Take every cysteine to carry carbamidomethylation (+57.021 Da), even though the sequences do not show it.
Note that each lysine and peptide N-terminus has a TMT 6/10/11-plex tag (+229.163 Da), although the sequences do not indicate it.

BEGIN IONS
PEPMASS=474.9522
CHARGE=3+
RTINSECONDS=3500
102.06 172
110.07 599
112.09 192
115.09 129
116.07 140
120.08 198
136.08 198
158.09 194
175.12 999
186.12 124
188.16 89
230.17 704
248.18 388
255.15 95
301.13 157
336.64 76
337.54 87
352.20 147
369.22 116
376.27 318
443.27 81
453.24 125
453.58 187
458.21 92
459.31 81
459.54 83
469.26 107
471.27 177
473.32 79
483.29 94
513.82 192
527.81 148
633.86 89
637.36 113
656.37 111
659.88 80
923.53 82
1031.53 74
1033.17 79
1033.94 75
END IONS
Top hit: GGRPGLSSLPPR (0.90)
Intensity explained: 44%
Bonds covered: 5 of 11
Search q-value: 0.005
From protein: Ataxin-2-like protein (Atxn2l, Q7TQH0)
Protein positions: 369-380
Species: Mus musculus
Ions assigned:
  175.12 y(1)
  369.22 y(3)
  656.37 y(6)
  923.53 y(9)
  471.27 b(8)^2
  527.81 b(9)^2
  158.09 y(1)-NH3
  255.15 y(2)-NH3
  352.20 y(3)-NH3
  483.29 b(3)-NH3
  637.36 b(5)-NH3
  112.09 Imm-R-NH3
  230.17 whole tag

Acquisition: Sample source (organism): Mus musculus. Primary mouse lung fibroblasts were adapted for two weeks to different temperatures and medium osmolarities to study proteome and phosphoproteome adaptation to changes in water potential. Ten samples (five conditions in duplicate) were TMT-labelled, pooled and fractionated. Conditions of this sample: material: primary lung fibroblasts; tmt channels: control, hypoosmotic, hyperosmotic, low temperature, high temperature (duplicates) mixed in one run. Enzyme: trypsin. The mass spectrometer used was Q Exactive, with HCD as the fragmentation method.